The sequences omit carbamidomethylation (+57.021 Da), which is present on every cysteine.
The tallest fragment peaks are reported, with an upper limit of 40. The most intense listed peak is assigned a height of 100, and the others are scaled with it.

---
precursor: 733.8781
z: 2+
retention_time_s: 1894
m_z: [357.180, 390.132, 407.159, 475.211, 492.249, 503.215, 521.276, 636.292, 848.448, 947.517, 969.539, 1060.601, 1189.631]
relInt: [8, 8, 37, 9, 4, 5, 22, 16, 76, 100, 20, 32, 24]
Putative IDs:
* YNEIVIVDTASSR, probability 99%
Modifications: none; Theoretical neutral mass: 1465.7413 Da; Matched intensity: 88%; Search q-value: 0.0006; Residues the ladder does not order: Y1-N2, I6-V7, T9-R13
Fragment ions: 521.276 (y5); 636.292 (y6 +D); 848.448 (y8 +IV); 947.517 (y9 +V); 1060.601 (y10 +I); 1189.631 (y11 +E); 407.159 (b3 +YNE); 390.132 (b3-17); 503.215 (b4-17)

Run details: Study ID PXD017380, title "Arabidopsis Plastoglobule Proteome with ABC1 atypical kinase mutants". This sample is of Arabidopsis thaliana origin. The sample: strain: Col-0; time: 2.5 weeks growth; medium: soil, 16 hour photoperiod. Digestion of the proteins employed trypsin. MS instrument: Q Exactive.